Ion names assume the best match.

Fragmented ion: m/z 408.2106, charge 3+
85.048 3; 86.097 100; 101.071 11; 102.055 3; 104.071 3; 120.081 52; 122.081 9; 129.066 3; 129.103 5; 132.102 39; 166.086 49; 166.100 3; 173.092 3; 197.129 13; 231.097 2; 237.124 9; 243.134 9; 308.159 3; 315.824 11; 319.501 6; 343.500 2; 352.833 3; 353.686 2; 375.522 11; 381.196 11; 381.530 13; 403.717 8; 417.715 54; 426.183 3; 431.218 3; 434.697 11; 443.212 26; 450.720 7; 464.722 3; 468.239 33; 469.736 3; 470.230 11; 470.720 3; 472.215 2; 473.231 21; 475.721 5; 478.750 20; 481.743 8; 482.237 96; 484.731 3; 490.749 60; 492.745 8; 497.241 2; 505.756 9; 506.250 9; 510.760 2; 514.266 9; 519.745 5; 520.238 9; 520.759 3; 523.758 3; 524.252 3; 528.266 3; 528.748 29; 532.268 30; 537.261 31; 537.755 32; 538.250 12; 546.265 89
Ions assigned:
y1 132.102
b2 231.097
b5 2+ 353.686
b6 2+ 417.715
b7 2+ 482.237
b8 2+ 546.265
y2-NH3 243.134
b7-H2O 2+ 473.231
b8-H2O 2+ 537.261
b8-NH3 2+ 537.755
L/I immonium 86.097
Q immonium 101.071
E immonium 102.055
Putative IDs:
* TERRYQEQL	99%
Mods: none
Chemical formula: C51H83N17O18
Precursor mass error: -0.2 ppm
Intensity explained: 47%
Bond coverage: 5 of 8
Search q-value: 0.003
Species: Homo sapiens
Order not fixed by the main ion series: T1-E2, R3-Y5

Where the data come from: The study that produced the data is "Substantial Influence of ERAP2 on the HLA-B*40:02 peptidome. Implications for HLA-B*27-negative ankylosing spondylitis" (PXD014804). Taxonomy: Homo sapiens. No protease was used to prepare these peptides. Fragmentation was carried out by HCD, with Q Exactive as the instrument.